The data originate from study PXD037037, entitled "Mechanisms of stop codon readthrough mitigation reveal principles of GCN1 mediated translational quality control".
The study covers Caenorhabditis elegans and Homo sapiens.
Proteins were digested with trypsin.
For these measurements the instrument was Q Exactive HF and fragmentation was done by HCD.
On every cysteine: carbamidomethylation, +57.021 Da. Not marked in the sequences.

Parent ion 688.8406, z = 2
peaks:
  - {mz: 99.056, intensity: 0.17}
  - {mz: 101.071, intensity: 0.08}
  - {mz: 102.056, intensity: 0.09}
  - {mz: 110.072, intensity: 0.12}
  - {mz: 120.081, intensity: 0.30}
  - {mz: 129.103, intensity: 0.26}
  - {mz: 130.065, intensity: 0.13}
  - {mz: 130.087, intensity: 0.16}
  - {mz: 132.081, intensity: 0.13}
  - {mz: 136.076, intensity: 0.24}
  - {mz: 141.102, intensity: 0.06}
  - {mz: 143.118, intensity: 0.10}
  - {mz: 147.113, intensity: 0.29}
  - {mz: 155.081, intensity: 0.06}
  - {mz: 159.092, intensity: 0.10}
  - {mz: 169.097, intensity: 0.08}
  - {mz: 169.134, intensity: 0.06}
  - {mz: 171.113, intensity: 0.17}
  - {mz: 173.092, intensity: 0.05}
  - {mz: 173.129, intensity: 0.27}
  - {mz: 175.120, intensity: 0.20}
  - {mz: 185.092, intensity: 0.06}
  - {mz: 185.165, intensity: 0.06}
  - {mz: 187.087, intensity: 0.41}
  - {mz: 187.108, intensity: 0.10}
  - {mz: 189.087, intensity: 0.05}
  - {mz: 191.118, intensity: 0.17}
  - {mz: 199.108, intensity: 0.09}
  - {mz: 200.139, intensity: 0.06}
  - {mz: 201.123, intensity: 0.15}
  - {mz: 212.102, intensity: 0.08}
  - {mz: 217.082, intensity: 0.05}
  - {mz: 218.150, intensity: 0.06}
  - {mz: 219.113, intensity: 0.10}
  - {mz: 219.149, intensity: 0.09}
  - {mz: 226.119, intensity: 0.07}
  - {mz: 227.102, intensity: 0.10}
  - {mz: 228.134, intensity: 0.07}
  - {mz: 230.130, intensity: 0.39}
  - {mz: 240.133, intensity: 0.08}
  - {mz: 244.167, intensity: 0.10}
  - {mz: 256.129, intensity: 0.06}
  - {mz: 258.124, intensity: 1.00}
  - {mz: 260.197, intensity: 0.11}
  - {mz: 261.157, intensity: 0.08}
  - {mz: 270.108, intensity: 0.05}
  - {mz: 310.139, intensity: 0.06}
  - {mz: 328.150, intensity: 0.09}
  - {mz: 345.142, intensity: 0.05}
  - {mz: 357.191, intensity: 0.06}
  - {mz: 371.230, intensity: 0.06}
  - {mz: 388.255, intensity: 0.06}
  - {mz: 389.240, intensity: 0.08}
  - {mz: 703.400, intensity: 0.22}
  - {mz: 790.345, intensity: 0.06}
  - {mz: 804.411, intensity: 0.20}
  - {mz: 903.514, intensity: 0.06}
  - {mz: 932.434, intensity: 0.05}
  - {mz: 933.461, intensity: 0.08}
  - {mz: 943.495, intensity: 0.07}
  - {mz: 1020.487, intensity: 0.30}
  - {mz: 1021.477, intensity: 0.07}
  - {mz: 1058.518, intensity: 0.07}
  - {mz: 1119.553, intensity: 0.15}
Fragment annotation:
ion	m/z
y1 +K	147.113
y2 +L	260.197
y3 +E	389.240
y8	804.411
y9 +E	933.461
y10 +S	1020.487
y11 +V	1119.553
b2 +AW	258.124
b3 +V	357.191
y1-H2O	129.103
y1-NH3	130.087
y3-H2O	371.230
a2	230.130
immonium E	102.056
immonium W	159.092
Top hit: AWVSEN[+0.9840]GSGVELK
Chance of being right: 0.90
Calculated mass: 1375.6620 Da; Explained intensity: 39%; Backbone bonds with an ion: 7 of 12; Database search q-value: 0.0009; Species: Caenorhabditis elegans; Measured neutral mass: 1375.667 Da